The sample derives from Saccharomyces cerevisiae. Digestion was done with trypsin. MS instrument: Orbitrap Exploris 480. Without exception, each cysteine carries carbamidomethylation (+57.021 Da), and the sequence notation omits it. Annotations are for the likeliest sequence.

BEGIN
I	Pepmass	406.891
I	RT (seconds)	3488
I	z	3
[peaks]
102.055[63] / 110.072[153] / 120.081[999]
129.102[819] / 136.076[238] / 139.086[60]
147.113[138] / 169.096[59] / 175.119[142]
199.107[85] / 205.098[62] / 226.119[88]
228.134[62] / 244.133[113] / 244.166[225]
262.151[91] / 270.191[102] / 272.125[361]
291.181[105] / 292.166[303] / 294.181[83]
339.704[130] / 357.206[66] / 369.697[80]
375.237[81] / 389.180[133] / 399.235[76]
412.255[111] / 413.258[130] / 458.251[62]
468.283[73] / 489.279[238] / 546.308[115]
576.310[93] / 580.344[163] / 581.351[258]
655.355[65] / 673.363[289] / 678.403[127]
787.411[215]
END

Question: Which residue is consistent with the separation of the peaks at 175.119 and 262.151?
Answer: The difference is 87.032, which corresponds to serine (S), residue mass 87.032.

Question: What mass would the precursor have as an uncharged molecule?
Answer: The calculation (m/z − 1.00728) × 3 returns 1217.651 Da.

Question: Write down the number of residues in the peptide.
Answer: 11 residues.

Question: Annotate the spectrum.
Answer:
175.119  y1
262.151  y2
375.237  y3
489.279  y4
576.310  y5
673.363  y6
787.411  y7
458.251  y8^2+
205.098  b2
546.308  b5
655.355  y6-H2O
399.235  int. GVKN
120.081  Imm-F

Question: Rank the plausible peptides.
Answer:
1) FGVKNPSNLSR - confident, 99%

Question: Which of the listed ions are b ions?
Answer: b2 and b5.

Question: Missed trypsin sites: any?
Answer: The chain stayed uncut after K4, which makes 1.

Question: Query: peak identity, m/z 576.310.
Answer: That's y5 at m/z 576.310, in other words the last 5 residues (SNLSR), charge 1+.

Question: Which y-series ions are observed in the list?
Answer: y1, y2, y3, y4, y5, y6, y7 and y8.